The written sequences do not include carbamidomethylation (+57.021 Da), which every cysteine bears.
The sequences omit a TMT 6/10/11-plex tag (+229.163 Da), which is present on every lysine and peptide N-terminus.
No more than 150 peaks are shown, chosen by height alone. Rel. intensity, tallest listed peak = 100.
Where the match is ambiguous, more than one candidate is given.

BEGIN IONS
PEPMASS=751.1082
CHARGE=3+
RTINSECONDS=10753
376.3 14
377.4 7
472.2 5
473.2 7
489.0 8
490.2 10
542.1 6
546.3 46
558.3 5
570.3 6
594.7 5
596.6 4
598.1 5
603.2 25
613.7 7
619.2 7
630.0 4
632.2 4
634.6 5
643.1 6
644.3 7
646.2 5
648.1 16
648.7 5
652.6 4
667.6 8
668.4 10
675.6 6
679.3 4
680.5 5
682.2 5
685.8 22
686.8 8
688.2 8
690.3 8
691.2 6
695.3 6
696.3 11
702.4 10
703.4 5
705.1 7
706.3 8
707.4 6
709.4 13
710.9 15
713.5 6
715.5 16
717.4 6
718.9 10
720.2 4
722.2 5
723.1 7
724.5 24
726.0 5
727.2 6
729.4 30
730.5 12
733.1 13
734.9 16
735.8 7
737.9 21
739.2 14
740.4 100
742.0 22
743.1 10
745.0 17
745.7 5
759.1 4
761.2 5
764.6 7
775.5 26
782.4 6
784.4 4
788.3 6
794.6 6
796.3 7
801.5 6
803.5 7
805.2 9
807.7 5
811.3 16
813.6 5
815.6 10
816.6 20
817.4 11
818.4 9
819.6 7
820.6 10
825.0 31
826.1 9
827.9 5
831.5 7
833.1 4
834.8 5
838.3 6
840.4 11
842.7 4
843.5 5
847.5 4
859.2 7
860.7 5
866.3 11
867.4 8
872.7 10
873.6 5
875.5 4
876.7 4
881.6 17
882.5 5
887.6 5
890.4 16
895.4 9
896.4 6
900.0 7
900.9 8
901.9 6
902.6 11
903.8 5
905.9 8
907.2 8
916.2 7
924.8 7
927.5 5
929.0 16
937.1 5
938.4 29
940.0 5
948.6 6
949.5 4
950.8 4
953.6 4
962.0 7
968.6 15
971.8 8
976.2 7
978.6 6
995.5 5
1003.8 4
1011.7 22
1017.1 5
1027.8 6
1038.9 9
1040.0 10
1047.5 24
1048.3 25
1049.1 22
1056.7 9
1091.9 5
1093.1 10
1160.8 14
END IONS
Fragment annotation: y1 +K 376.3, y4 +VLN 702.4, y5 +E 831.5, y7 +SE 1047.5, y8 +I 1160.8, b4++ 489.0, b5++ +D 546.3, b8++ +ISE 710.9, b9++ +E 775.5, b10++ +V 825.0, y2 or b2 490.2, b6++ or y3 603.2, y11++ or b11++ 881.6, b12++ or y12++ 938.4, y4 M+1 703.4
Proposed sequence: FLEKDISEEVLNK
How sure: 99%
Mods: only the fixed ones
Chemical formula: C94[13C]12H174N19[15N]3O30
Precursor error: -2.3 ppm
Bonds covered: 7 of 12
Observed mass: 2250.303 Da

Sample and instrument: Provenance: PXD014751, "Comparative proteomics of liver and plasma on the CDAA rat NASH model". The sample originates from Rattus norvegicus. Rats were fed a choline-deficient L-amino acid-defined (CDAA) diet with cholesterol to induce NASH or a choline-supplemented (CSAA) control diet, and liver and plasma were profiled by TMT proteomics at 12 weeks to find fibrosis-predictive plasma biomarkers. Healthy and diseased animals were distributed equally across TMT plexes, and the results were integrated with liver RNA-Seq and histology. The sample: strain: Han Wistar (RjHan:WI); time: 12 weeks on diet; diet: CDAA and CSAA animals mixed in one TMT plex. Digested with trypsin. For these measurements the instrument was Orbitrap Fusion Lumos and fragmentation was done by CID. Fragment m/z values are accurate only to about 0.5.